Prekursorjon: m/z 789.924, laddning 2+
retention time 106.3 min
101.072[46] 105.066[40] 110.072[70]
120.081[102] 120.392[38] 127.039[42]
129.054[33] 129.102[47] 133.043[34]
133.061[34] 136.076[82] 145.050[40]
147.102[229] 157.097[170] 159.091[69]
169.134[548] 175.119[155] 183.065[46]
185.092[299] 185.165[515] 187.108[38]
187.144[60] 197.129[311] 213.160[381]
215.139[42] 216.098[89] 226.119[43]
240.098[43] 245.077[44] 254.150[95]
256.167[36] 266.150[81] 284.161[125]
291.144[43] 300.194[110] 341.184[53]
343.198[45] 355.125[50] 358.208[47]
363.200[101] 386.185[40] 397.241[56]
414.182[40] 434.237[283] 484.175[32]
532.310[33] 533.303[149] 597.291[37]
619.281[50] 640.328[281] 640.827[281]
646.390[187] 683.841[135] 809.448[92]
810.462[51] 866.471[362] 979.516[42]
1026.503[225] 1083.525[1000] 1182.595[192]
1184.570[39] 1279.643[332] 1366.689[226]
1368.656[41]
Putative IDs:
1. LVSPVGC(cam)GYLVASTR, probability 0.99
Formula: C69H115N19O21S | Intensity explained: 80% | Bonds covered: 12 of 14 | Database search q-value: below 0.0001 | Organism: Chlamydomonas reinhardtii
Labelled peaks: y1 at 175.119, y3 at 363.200, y4 at 434.237, y5 at 533.303, y6 at 646.390, y7 at 809.448, y8 at 866.471, y9 at 1026.503, y10 at 1083.525, y11 at 1182.595, y12 at 1279.643, y12^2 at 640.328, y13 at 1366.689, y13^2 at 683.841, b2 at 213.160, b3 at 300.194, b4 at 397.241, a2 at 185.165, internal-VG-CO at 129.102, internal-VG at 157.097, internal-PV-CO at 169.134, internal-SP at 185.092, internal-VS at 187.108, internal-PV at 197.129, internal-PVG at 254.150, internal-VSP-H2O at 266.150, internal-VSP at 284.161, internal-SPVG at 341.184, internal-PVGC(cam) at 414.182, immonium C(cam) at 133.043, immonium Y at 136.076, y12^2 iso1 at 640.827

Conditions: The specimen is from Chlamydomonas reinhardtii. Sample conditions: strain: 21gr (CC-1690, mt+); genotype: wild type; material: cilia. The peptides result from digestion with trypsin. Fragmentation was carried out by HCD, with Q Exactive HF as the instrument.